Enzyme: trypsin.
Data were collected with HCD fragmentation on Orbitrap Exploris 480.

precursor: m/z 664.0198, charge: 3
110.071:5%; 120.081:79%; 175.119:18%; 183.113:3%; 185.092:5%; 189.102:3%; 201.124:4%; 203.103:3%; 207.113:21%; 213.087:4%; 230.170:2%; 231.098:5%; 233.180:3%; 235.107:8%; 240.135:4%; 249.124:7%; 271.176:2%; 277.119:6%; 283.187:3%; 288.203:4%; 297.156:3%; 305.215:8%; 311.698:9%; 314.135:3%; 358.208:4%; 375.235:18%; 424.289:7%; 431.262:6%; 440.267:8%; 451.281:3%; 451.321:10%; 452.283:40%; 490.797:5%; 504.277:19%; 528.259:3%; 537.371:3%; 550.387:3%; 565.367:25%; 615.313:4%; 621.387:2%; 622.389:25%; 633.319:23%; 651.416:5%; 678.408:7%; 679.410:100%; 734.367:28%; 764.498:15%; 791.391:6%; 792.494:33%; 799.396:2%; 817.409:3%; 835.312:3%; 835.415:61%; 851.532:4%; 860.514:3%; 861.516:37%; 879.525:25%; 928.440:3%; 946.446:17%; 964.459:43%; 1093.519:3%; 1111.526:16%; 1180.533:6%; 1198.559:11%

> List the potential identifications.
[TMTpro]-FIGGLSFETTEESLR
Conf.: confident

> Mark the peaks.
175.119 -> y1 | 288.203 -> y2 | 375.235 -> y3 | 504.277 -> y4 | 633.319 -> y5 | 734.367 -> y6 | 835.415 -> y7 | 964.459 -> y8 | 1111.526 -> y9 | 1198.559 -> y10 | 452.283 -> b1 | 565.367 -> b2 | 622.389 -> b3 | 679.410 -> b4 | 792.494 -> b5 | 879.525 -> b6 | 271.176 -> y2-NH3 | 358.208 -> y3-NH3 | 615.313 -> y5-H2O | 817.409 -> y7-H2O | 946.446 -> y8-H2O | 1093.519 -> y9-H2O | 861.516 -> b6-H2O | 424.289 -> a1 | 537.371 -> a2 | 651.416 -> a4 | 764.498 -> a5 | 851.532 -> a6 | 183.113 -> internal LS-H2O | 185.092 -> internal TT-H2O | 201.124 -> internal LS | 203.103 -> internal TT | 207.113 -> internal SF-CO | 213.087 -> internal ET-H2O | 231.098 -> internal ET | 235.107 -> internal SF | 249.124 -> internal FE-CO | 277.119 -> internal FE | 120.081 -> imm F | 305.215 -> cleaved tag

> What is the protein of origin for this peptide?
Heterogeneous nuclear ribonucleoproteins A2/B1 (HNRNPA2B1, P22626), residues 24 to 38.

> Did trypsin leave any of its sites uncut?
No site was missed.